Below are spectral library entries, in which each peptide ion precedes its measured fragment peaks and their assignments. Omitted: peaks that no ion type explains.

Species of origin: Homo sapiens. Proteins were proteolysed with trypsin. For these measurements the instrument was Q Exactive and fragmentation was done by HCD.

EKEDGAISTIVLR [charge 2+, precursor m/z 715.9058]
101.072 181 GA-CO internal
129.068 81 GA internal
173.129 126 IS-CO internal
175.121 380 y1
187.146 330 TI-CO internal
201.127 118 IS internal
215.143 98 TI internal
240.139 845 b2-H2O
288.205 179 y2
369.179 171 b3-H2O
387.191 242 b3
484.207 165 b4-H2O
502.215 114 b4
651.382 258 y12²⁺
688.444 702 y6
706.901 570 parent-H2O²⁺
707.392 333 parent-NH3²⁺
725.360 97 b7-H2O
801.531 530 y7
872.566 187 y8
929.593 584 y9
1044.616 702 y10
1156.636 117 y11-NH3
1173.666 999 y11
ID confidence: very high, 99%

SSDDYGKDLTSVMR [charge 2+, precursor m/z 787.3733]
136.077 339 immonium Y
147.078 145 a2
175.074 267 b2
175.121 462 y1
186.126 166 GK internal
272.089 163 b3-H2O
290.099 141 b3
306.164 117 y2
387.120 92 b4-H2O
405.128 536 b4
492.265 257 y4
503.776 125 y9²⁺
568.201 82 b5
585.310 472 y10²⁺
593.317 267 y5
642.823 245 y11²⁺
700.344 209 y12²⁺
706.401 432 y6
743.860 135 y13²⁺
778.379 328 parent-H2O²⁺
778.877 346 parent-H2O²⁺+i
821.428 931 y7
868.346 142 b8
949.521 275 y8
1006.546 999 y9
1151.507 155 b11-H2O
1169.597 244 y10
1250.572 84 b12-H2O
1399.627 85 b13
ID confidence: very high, 99%

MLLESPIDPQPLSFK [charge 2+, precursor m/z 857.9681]
120.082 299 immonium F
129.103 287 y1-H2O
147.115 255 y1
217.139 672 a2
245.135 915 b2
326.176 188 PID internal
330.169 166 LES internal
339.208 121 QPL internal
358.219 193 b3
381.222 127 y3
413.208 124 SPID internal
571.323 116 y10²⁺
591.358 540 y5
670.359 110 y12-H2O²⁺
671.348 120 b6
816.473 999 y7
1141.640 640 y10
1228.672 385 y11
1357.711 223 y12
ID confidence: very high, 99%

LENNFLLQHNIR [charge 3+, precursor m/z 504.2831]
110.073 191 immonium H
120.082 915 immonium F
175.120 265 y1
215.141 999 a2
229.095 363 NN internal
243.137 397 b2
288.206 104 y2
325.677 98 y5-NH3²⁺
376.168 356 NNF internal
390.736 243 y6²⁺
402.251 207 y3
447.272 198 y7²⁺
520.813 143 y8²⁺
539.313 512 y4
626.342 164 y10-NH3²⁺
634.851 168 y10²⁺
650.344 97 y5-NH3
667.371 730 y5
690.375 113 y11-H2O²⁺
690.861 134 y11-NH3²⁺
699.369 173 y11²⁺
780.454 869 y6
893.543 584 y7
1040.593 215 y8
ID confidence: very high, 99%

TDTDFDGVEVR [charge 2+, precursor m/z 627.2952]
102.056 62 immonium E
120.082 474 immonium F
173.058 127 DG internal
175.121 236 y1
189.089 505 a2
199.075 107 b2-H2O
217.085 999 b2
274.189 293 y2
300.125 53 b3-H2O
314.102 54 DTD-H2O internal
318.136 104 b3
332.113 54 DTD internal
403.236 170 y3
415.145 119 b4-H2O
433.163 127 b4
510.247 64 y9-H2O²⁺
559.328 753 y5
674.353 686 y6
821.428 687 y7
936.454 450 y8
1037.503 516 y9
1152.516 83 y10
ID confidence: very high, 99%

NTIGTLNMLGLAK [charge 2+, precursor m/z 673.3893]
104.054 175 immonium M
129.103 512 y1-H2O
130.088 160 y1-NH3
147.114 358 y1
188.105 521 a2
198.089 476 b2-H2O
201.126 634 y2-NH3
216.101 753 b2
218.153 159 y2
242.153 198 GLA internal
311.178 306 b3-H2O
388.264 256 y4
746.418 287 y7
859.502 183 y8
960.558 248 y9
1017.588 999 y10
1130.649 275 y11
ID confidence: very high, 99%